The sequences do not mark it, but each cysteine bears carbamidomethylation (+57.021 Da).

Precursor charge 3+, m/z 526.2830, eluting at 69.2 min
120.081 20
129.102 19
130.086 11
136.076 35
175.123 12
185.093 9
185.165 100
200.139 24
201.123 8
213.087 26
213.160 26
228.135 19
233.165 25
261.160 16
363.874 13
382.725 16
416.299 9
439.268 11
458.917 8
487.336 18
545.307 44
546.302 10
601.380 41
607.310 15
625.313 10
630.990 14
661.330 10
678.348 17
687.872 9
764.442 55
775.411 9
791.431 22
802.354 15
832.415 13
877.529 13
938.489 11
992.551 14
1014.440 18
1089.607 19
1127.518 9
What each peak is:
y5: 546.302
y6: 661.330
y13^2+: 687.872
y13^3+: 458.917
y1-H2O: 129.102
y1-NH3: 130.086
b2-H2O: 185.093
imm. F: 120.081
Hits:
1) TTPSIVAFVDGGERK (60%)
Measured neutral mass: 1575.827 Da
Looks chimeric with: VINLDKDSEPDIYNAIKR/4 at m/z 526.53, with b2 213.160, y3 416.299, y4 487.336, y5 601.380, y6 764.442, y7 877.529, y8 992.551, y9 1089.607

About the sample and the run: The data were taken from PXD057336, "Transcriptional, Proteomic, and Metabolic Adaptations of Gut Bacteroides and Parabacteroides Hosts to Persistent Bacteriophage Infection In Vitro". Protease used: trypsin. Instrument and fragmentation method: Orbitrap Exploris 480, HCD.